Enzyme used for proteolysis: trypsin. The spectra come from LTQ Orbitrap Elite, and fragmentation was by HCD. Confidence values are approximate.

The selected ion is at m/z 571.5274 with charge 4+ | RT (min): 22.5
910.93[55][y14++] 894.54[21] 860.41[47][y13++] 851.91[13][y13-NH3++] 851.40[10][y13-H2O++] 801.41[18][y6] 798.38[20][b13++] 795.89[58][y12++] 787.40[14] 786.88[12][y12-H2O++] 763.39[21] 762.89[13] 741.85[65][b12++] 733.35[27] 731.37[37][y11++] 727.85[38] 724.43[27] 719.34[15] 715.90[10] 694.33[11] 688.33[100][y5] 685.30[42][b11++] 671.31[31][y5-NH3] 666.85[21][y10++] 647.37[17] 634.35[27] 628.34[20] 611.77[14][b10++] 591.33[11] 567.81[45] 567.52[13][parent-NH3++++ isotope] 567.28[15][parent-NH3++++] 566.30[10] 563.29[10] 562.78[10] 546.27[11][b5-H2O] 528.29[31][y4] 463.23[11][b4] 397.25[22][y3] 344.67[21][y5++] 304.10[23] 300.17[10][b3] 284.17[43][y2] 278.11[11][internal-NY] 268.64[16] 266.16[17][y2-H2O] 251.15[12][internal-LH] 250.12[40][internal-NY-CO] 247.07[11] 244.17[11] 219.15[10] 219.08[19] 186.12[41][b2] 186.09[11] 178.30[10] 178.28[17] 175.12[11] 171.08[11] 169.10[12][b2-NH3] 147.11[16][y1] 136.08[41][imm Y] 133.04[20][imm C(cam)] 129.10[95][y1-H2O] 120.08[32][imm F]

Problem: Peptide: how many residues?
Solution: Length: 18 residues.

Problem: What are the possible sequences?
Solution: {"GKNYTEEEDRFLIC(cam)MLHK": 0.99}

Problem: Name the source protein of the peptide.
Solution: SWI/SNF-related matrix-associated actin-dependent regulator of chromatin subfamily A member 5 (Smarca5, Q91ZW3), residues 943 to 960; number of other genes with the same peptide: 1.

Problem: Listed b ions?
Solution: b2, b3, b4, b10, b11, b12 and b13.

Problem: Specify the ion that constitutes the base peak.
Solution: The peak at m/z 688.33 comes from y5, that is, the last 5 residues (CMLHK), charge 1+.